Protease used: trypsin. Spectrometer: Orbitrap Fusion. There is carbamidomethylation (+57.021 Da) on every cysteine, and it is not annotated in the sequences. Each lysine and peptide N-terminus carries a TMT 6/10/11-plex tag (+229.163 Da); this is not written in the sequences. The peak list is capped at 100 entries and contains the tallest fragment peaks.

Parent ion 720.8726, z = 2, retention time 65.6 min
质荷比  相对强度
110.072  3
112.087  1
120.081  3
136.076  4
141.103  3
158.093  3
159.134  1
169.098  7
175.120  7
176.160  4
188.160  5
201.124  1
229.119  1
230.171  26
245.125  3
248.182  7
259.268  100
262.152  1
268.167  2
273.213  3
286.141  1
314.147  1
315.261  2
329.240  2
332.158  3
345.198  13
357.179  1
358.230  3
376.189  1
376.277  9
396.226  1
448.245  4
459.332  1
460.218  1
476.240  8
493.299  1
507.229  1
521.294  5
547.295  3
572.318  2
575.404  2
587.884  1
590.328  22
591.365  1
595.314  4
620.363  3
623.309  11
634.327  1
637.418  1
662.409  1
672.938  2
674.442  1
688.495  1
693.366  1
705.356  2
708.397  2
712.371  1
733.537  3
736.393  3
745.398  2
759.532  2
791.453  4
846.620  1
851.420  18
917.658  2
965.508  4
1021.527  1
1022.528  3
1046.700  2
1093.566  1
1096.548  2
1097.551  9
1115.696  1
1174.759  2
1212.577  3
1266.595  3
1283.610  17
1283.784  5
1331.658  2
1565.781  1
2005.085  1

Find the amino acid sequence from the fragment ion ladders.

The precursor at m/z 720.8726 with charge 2+ has a neutral mass of 1439.731 Da.

From a start of water plus a proton (19.018), the y ions read from the C-terminal end:
y1 175.120: +156.102 = R
y2 262.152: +87.032 = S
y 590.328: +328.176 = a gap, left open
y 705.356: +115.028 = D
y 965.508: +260.152 = possibly F + L/I (order not shown)
y 1096.548: +131.040 = M
Remaining mass between the last y ion and MH+: 344.19 = D with the terminal +229.16

Beginning at a proton (1.007), read the b ions from the N-terminus:
b1 345.198: +344.191 = D with the terminal +229.16
b2 476.240: +131.042 = M
b3 623.309: +147.069 = F
b4 736.393: +113.084 = L/I
b5 851.420: +115.027 = D
b7 1021.527: +170.107 = possibly A + V, or G + L/I (order not shown)

From b 1021.527, y 262.152 and the neutral mass: 158.07 = possibly A + S, or G + T (order not shown)

That gives DMFLD[gap 170.107][gap 158.07]SR; these steps do not settle the rest. L = Leu or Ile.

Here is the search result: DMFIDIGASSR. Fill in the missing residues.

170.107: IG, 170.106 by calculation
158.07: AS, 158.069 by calculation
Calculated mass 1439.728 Da; observed 1439.731 Da.

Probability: 99%
Annotated peaks:
| m/z | ion |
|---|---|
| 112.09 | immonium R-NH3 |
| 120.08 | immonium F |
| 158.09 | y1-NH3+ |
| 175.12 | y1+ |
| 230.17 | tag ion |
| 245.13 | y2-NH3+ |
| 262.15 | y2+ |
| 286.14 | internal-DIG |
| 332.16 | y3-NH3+ |
| 345.20 | b1+ |
| 357.18 | internal-DIGA |
| 376.19 | internal-FID |
| 448.25 | a2+ |
| 460.22 | y5-NH3+ |
| 476.24 | b2+ |
| 507.23 | internal-MFID |
| 572.32 | y6-H2O+ |
| 590.33 | y6+ |
| 595.31 | a3+ |
| 623.31 | b3+ |
| 705.36 | y7+ |
| 708.40 | a4+ |
| 736.39 | b4+ |
| 851.42 | b5+ |
| 965.51 | y9+ |
| 1021.53 | b7+ |
| 1096.55 | y10+ |